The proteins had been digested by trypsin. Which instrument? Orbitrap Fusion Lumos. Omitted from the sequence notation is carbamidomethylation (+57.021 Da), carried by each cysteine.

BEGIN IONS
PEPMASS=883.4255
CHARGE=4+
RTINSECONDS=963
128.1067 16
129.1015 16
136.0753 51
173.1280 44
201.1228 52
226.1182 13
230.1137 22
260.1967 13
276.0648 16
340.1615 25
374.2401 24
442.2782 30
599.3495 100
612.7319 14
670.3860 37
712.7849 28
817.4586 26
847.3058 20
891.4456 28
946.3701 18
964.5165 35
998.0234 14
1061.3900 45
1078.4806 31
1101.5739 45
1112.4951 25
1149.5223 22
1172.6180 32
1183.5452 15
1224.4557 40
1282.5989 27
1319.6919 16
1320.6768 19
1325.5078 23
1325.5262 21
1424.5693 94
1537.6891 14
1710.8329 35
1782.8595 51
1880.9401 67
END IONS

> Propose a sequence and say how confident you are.
#1 VTYDVNRDDACDLLVANNYFAHFFAPQNLK (prob. 99%)

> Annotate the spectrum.
129.1015	y1-H2O
136.0753	immonium Y
173.1280	a2
201.1228	b2
226.1182	int PQ
260.1967	y2
276.0648	int CD
340.1615	int PQN
374.2401	y3
599.3495	y5
670.3860	y6
712.7849	b12^2
817.4586	y7
891.4456	y15^2
964.5165	y8
1078.4806	b9
1101.5739	y9
1149.5223	b10
1172.6180	y10
1319.6919	y11
1424.5693	b12
1710.8329	y14
1880.9401	y16